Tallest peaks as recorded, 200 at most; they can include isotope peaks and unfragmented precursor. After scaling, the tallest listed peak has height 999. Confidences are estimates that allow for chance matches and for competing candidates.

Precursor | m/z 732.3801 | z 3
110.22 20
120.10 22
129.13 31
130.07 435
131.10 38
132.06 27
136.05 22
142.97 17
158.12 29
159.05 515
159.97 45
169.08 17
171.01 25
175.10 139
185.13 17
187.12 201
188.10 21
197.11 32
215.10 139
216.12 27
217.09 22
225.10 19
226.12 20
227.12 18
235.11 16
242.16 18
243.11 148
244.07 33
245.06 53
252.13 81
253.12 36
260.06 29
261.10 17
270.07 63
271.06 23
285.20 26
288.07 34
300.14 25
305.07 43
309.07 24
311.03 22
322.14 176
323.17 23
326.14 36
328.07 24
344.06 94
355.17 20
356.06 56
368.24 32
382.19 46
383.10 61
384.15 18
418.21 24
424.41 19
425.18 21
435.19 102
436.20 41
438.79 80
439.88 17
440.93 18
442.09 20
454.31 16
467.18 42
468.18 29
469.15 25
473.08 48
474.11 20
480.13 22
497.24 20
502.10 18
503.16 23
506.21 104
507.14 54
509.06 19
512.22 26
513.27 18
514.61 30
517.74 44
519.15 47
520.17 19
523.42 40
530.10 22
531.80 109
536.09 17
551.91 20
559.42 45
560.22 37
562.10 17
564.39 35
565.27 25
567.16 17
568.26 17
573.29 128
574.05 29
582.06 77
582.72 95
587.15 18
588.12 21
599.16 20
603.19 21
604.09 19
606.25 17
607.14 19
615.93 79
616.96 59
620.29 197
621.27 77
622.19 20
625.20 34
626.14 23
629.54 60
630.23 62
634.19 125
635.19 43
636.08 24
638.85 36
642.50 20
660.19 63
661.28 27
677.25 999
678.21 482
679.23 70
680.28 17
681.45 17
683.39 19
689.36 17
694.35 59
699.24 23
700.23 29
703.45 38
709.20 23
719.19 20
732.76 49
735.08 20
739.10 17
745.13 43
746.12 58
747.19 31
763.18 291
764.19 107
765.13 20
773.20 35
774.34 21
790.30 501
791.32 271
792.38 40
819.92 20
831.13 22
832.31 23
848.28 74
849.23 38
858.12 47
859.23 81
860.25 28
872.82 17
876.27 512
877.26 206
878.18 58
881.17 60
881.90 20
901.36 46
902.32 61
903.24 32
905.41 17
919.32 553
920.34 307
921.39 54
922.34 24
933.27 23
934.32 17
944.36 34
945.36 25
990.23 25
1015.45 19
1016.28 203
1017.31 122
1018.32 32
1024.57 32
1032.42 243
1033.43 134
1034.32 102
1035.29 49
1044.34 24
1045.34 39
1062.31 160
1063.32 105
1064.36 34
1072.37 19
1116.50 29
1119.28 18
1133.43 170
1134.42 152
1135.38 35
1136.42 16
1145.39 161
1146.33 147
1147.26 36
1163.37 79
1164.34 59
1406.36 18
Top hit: HNGPLDELWTLELGNAIFR - very strong
Modifications: none; Elemental formula: C100H151N27O29; Intensity explained: 57%; Observed mass: 2194.118 Da
Peaks accounted for:
immonium W: 159.05
y1: 175.10
b3: 309.07
y2: 322.14
y3: 435.19
y3 13C: 436.20
b8++: 438.79
y4: 506.21
b5: 519.15
b5 13C: 520.17
b9++: 531.80
b10-H2O++: 573.29
b10++: 582.72
y5: 620.29
y5 13C: 621.27
b6: 634.19
b6 13C: 635.19
y6: 677.25
y6 13C: 678.21
b7-NH3: 746.12
b7-NH3 13C: 747.19
b7: 763.18
b7 13C: 764.19
y7: 790.30
y7 13C: 791.32
b8-NH3: 859.23
b8-NH3 13C: 860.25
b8: 876.27
b8 13C: 877.26
y8-H2O: 901.36
y8: 919.32
y8 13C: 920.34
y9: 1032.42
y9 13C: 1033.43
b9: 1062.31
b9 13C: 1063.32
y10: 1133.43
y10 13C: 1134.42
b10-H2O: 1145.39
b10-H2O 13C: 1146.33
b10: 1163.37
b10 13C: 1164.34

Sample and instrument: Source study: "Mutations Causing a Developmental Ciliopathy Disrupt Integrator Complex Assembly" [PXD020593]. The study's record names Drosophila melanogaster and Homo sapiens. Experimental condition: strain: S2. The digest was prepared with trypsin. Measured on Orbitrap Fusion. The fragment scans are low resolution (about ±0.5 m/z).